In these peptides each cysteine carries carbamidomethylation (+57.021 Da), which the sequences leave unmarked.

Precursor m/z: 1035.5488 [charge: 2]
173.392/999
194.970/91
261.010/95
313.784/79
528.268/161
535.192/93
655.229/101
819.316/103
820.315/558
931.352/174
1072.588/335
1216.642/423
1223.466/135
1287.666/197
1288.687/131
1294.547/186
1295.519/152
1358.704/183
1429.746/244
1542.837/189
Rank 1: EADVIIAAAGSPGIITADMVR
P(correct): 90%
Runners-up: none found
Modified residues: none
Monoisotopic mass: 2069.0827 Da
Mass error: +0.2 ppm
Bonds covered: 6 of 20
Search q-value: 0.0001
From protein: Bifunctional protein FolD (folD, A0A0D8FVW3)
Position in protein: 205-225
Organism: Ferrimicrobium acidiphilum
Precursor neutral mass: 2069.083 Da
Marked peaks: 1072.588 [y10], 1216.642 [y12], 1287.666 [y13], 1358.704 [y14], 1429.746 [y15], 1542.837 [y16], 528.268 [b5]

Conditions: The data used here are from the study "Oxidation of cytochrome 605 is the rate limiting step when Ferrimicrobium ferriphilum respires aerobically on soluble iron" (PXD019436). The specimen is from Ferrimicrobium acidiphilum DSM 19497. Sample details: run type: fraction series; strain: DSM 19497; material: cells; fraction: basic reverse phase fraction 11. Proteolysis: trypsin. Precursors were fragmented using HCD; instrument: Orbitrap Fusion.